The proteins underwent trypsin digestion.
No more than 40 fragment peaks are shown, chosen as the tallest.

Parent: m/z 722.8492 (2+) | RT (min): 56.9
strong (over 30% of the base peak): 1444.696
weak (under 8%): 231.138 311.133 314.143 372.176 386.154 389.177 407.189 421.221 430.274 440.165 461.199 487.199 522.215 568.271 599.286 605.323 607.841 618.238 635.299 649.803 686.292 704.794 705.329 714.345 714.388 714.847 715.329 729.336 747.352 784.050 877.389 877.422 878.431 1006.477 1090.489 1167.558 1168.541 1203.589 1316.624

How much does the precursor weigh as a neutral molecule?
It comes to 1443.684 Da, via (m/z − 1.00728) × 2.

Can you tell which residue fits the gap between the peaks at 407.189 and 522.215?
The gap equals 115.026 and corresponds to aspartate (D), which has a residue mass of 115.027.

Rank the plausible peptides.
KYFEELIDEMK
ID confidence: almost certain, 99%
Alternative assignments: none

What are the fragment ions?
y3 (407.189), y4 (522.215), y5 (635.299), y7 (877.422), y8 (1006.477), y10 (1316.624), b4 (568.271), b9 (1167.558), b10++ (649.803), y3-H2O (389.177), b3-H2O (421.221), precursor-NH3++ (714.345), precursor (1444.696)